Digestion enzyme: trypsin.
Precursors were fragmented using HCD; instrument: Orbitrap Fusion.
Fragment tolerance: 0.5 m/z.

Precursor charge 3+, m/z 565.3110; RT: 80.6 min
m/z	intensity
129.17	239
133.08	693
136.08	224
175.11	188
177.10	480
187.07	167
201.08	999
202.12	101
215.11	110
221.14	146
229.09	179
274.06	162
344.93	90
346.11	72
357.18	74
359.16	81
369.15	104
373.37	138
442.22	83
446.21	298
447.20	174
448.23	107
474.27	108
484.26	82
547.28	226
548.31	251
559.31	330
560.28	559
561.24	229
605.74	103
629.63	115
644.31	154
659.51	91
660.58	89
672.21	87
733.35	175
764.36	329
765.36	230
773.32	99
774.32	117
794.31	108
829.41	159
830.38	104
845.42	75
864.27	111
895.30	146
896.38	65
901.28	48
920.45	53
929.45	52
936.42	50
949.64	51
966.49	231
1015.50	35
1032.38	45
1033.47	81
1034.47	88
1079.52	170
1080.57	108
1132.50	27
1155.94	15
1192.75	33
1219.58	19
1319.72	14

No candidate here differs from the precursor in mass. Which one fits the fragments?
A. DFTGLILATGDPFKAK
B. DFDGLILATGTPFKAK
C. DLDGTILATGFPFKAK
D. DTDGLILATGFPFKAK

C: DLDGTILATGFPFKAK.

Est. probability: 99%
Assigned peaks: 201.08 -> a2; 229.09 -> b2; 369.15 -> y6^2; 484.26 -> y9^2 or b5-H2O; 559.31 -> prec-H2O^3; 733.35 -> y14^2; 774.32 -> b15^2; 794.31 -> y7; 895.30 -> y8; 896.38 -> y8 isotope; 929.45 -> a10; 966.49 -> y9; 1079.52 -> y10; 1080.57 -> y10 isotope; 1192.75 -> y11